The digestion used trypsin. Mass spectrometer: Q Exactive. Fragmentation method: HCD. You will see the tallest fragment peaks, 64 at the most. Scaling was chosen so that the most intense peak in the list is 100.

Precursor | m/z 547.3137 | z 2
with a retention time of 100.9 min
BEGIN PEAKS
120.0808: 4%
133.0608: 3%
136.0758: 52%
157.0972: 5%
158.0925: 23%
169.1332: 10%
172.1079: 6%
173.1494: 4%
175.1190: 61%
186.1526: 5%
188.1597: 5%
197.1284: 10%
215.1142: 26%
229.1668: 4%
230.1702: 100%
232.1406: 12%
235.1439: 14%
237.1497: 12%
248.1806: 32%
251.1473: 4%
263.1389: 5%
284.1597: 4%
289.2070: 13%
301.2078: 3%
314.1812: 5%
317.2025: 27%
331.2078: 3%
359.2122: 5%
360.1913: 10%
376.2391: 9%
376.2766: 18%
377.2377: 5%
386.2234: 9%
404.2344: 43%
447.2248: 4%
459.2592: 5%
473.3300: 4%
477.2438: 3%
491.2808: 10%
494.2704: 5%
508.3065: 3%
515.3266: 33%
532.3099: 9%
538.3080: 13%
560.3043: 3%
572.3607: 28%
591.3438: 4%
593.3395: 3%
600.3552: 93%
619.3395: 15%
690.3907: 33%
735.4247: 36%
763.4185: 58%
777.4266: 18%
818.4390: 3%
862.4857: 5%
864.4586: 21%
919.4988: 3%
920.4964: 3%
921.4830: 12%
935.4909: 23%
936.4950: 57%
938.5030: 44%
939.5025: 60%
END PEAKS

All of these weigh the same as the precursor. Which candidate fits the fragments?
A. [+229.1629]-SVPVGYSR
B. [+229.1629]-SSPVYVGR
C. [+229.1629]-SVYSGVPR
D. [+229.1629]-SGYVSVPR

Answer: B, [+229.1629]-SSPVYVGR. Matched b and y ion counts: 4 for A, 12 for B, 4 for C and 4 for D.

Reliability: very strong
Assigned peaks:
tag ion 230.1702
b4 600.3552
y1 175.1190
b5 763.4185
immonium Y 136.0758
b2 404.2344
a5 735.4247
y6 690.3907
a4 572.3607
b1 317.2025
y2-NH3 215.1142
y1-NH3 158.0925
y7 777.4266
int VY-CO 235.1439
prec-H2O 2+ 538.3080
a1 289.2070
y2 232.1406
int PVY 360.1913
int PV-CO 169.1332
int PV 197.1284
a2 376.2391
b2-H2O 386.2234
b6 862.4857
y3-NH3 314.1812
y4 494.2704
int PVYV 459.2592
int VY 263.1389
int VG 157.0972
int SPV 284.1597
int SPVY 447.2248
y4-NH3 477.2438
y5 593.3395
y3 331.2078